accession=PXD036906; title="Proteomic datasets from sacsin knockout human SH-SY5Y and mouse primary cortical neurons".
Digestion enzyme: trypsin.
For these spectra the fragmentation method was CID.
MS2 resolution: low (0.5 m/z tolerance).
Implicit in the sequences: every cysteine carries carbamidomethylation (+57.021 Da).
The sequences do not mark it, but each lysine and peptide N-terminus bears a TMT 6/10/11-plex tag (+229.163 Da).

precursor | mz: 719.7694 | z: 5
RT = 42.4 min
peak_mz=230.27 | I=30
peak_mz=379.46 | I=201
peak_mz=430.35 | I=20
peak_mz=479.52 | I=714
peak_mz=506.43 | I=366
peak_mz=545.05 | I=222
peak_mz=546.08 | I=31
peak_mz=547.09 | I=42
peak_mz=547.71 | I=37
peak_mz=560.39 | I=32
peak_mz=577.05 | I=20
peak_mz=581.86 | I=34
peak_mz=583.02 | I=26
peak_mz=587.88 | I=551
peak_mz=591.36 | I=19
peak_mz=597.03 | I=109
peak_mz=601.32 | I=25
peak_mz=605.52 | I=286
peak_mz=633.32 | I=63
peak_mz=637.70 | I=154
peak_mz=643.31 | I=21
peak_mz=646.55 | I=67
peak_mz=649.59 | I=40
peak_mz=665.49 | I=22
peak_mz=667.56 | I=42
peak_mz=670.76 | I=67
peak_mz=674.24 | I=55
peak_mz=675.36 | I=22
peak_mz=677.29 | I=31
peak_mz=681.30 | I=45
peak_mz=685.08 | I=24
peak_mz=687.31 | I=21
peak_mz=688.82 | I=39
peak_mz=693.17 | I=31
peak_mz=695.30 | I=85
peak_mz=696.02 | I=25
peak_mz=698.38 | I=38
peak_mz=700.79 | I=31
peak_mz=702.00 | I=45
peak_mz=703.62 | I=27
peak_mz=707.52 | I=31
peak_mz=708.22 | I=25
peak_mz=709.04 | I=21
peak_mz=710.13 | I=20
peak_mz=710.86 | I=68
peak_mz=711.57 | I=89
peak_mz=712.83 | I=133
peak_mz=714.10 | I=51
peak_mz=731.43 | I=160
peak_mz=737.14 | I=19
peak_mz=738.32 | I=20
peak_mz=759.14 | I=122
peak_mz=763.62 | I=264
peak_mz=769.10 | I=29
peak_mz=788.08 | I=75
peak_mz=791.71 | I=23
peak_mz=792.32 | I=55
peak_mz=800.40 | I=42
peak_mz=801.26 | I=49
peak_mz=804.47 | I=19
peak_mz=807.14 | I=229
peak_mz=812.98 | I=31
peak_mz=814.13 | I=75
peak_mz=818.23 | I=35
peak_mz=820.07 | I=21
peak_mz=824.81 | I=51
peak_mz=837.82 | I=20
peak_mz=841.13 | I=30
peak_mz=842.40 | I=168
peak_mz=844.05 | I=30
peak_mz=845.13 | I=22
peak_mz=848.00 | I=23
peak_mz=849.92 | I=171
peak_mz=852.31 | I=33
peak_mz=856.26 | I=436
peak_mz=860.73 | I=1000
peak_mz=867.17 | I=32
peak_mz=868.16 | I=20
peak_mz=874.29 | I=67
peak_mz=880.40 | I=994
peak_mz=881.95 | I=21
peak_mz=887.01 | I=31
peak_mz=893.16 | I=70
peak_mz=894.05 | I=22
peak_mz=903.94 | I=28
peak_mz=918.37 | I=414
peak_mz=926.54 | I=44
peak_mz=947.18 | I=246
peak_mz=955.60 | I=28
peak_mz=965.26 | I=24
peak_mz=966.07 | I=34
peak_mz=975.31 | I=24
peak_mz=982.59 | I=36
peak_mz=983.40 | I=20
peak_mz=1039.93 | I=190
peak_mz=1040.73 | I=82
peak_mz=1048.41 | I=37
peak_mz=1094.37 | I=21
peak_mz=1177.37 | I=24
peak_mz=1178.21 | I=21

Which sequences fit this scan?
AEDEGSTEEGGKADEDKSDAEGKPAR
Certainty: 0.99
Other possibilities: none in contention

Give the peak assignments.
379.46: y5^2 | 479.52: y7^2 | 759.14: y10^2 | 849.92: y18^3 | 430.35: b2 | 545.05: b3 | 674.24: b4 | 731.43: b5 | 818.23: b6 | 1048.41: b8 | 1177.37: b9 | 860.73: b13^2 | 918.37: b14^2 | 1039.93: b16^2 | 880.40: b19^3 | 947.18: b21^3 | 800.40: b6-H2O | 546.08: b3 isotope | 675.36: b4 isotope | 1178.21: b9 isotope

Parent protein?
Transcription elongation factor A protein-like 5 (Tceal5, Q8CCT4), residues 18 to 43.

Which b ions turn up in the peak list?
b2, b3, b4, b5, b6, b8, b9, b13, b14, b16, b19 and b21.

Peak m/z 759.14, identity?
m/z 759.14: y10^2, the last 10 residues (KSDAEGKPAR), charge 2+.

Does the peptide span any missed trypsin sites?
Count: 2. Location: after K12 and K17.